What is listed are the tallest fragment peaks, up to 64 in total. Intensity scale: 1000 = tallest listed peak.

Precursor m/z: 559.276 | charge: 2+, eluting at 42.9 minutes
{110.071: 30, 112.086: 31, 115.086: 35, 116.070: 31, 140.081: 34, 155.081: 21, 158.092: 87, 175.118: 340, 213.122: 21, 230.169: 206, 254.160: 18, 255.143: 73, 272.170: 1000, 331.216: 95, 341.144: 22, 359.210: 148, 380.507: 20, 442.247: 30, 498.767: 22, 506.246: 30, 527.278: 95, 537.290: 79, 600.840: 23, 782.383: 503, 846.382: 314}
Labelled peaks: 112.086 is imm R-17, 158.092 is y1-17, 175.118 is y1, 230.169 is intact tag, 254.160 is y2-18, 255.143 is y2-17, 272.170 is y2, 331.216 is a1, 341.144 is int(PQD), 359.210 is b1, 442.247 is b2-64, 506.246 is b2, 527.278 is precursor-64(2+), 782.383 is b5-64, 846.382 is b5
Rank 1: [TMT6plex]-EM[Oxidation]PQDPR
Match probability: 0.99
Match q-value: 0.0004
Order taken from the database: P3-D5

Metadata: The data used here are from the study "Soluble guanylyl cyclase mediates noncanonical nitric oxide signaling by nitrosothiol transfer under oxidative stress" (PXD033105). Organisms in this study: Mus musculus and Rattus norvegicus. Digestion of the proteins employed trypsin. Note that the instrument was Q Exactive HF.